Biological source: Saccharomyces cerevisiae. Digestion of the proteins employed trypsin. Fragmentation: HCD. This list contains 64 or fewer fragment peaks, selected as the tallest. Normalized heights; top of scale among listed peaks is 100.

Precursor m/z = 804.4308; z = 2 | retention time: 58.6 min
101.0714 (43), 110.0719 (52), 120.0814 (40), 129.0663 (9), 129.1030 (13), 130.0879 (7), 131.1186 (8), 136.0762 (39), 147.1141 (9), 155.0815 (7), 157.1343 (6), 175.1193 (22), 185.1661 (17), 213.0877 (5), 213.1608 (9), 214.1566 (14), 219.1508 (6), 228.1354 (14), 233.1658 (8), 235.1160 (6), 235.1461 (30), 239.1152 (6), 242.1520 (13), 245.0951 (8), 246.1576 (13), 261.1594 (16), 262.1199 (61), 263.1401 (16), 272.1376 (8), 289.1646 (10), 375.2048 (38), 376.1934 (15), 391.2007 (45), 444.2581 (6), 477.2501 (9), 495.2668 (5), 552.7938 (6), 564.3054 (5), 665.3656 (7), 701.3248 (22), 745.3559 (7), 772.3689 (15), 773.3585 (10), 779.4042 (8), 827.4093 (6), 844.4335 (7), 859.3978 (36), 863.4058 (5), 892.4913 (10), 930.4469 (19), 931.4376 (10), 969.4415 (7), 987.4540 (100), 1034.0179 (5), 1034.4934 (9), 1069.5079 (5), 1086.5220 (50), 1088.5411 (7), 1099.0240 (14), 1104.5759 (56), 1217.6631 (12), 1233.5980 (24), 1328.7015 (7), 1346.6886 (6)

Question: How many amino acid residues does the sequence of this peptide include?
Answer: It contains 14 residues.

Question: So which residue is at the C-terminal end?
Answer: Lysine (K).

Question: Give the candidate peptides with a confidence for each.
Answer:
1. YVQLPDINTGFVNK - confident

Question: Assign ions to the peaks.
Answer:
147.1141 → y1
261.1594 → y2
665.3656 → y6
779.4042 → y7
892.4913 → y8
1104.5759 → y10
552.7938 → y10++
1217.6631 → y11
263.1401 → b2
391.2007 → b3
129.1030 → y1-H2O
130.0879 → y1-NH3
495.2668 → y9-H2O++
1328.7015 → y12-NH3
235.1461 → a2
101.0714 → imm. Q
120.0814 → imm. F
136.0762 → imm. Y

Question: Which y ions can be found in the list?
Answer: y1, y2, y6, y7, y8, y10 and y11.

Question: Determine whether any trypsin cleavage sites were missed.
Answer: Zero missed sites.

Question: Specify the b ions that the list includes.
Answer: b2 and b3.